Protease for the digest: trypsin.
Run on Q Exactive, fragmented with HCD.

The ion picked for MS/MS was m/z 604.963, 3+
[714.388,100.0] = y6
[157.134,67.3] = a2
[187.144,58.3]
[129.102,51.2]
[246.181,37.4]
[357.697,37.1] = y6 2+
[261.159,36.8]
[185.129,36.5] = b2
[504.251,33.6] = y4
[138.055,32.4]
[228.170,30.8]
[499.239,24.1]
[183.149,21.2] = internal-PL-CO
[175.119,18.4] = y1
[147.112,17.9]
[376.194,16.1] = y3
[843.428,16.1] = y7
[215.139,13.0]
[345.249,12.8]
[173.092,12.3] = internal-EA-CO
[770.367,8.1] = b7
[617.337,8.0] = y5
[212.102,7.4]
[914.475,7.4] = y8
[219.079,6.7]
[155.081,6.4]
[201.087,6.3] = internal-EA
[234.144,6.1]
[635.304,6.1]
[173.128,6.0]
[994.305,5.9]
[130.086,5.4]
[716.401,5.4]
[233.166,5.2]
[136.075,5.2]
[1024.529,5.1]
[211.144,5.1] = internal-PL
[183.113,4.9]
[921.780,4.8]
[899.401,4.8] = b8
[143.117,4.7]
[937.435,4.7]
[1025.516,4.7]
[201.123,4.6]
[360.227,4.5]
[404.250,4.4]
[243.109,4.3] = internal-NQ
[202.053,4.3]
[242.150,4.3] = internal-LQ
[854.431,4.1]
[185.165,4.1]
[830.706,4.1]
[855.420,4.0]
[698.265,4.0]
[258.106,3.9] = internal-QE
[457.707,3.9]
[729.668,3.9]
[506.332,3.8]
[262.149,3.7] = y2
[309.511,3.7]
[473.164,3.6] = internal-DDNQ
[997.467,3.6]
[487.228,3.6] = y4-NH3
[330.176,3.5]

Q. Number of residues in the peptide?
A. It contains 16 residues.

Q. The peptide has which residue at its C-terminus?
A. R = arginine.

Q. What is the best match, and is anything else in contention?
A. AIIDDNQEAEPLQNSR (very high)

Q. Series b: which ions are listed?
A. b2, b7 and b8.

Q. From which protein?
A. Vinculin (TRIADDRAFT_52110, B3RLT1, Trichoplax adhaerens), residues 210 to 225.

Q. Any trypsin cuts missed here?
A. Count: 0.